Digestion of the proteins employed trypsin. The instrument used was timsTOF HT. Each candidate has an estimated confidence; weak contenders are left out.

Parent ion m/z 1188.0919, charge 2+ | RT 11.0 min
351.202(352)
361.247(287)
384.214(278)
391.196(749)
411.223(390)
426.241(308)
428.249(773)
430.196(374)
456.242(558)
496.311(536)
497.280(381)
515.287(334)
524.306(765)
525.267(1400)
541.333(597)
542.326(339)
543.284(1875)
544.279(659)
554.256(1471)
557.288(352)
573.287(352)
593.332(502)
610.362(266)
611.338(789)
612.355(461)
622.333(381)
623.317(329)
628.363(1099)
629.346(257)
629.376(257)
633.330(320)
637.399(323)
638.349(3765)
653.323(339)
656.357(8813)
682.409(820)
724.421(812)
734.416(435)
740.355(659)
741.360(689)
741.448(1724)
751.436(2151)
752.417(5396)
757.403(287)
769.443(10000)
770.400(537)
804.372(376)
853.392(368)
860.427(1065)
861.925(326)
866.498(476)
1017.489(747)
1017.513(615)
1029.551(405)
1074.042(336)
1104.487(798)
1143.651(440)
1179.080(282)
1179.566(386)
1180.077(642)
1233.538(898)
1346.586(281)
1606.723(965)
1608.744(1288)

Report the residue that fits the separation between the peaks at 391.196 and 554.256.
Subtraction gives 163.060, which matches the residue mass of tyrosine (Y) (163.063).

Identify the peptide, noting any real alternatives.
DLLNSLIPYIESNYSVYTDR
P(correct): 99%
Close rivals: none found

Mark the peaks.
391.20: y3+; 554.26: y4+; 653.32: y5+; 740.36: y6+; 1104.49: y9+; 1233.54: y10+; 1606.72: y13+; 860.43: y14++; 1017.49: y17++; 1074.04: y18++; 456.24: b4+; 543.28: b5+; 656.36: b6+; 769.44: b7+; 866.50: b8+; 1029.55: b9+; 525.27: b5-H2O+; 638.35: b6-H2O+; 751.44: b7-H2O+; 752.42: b7-NH3+; 428.25: a4+; 628.36: a6+; 741.45: a7+; 1179.08: precursor-H2O++; 1179.57: precursor-NH3++; 1180.08: precursor-NH3++ M+1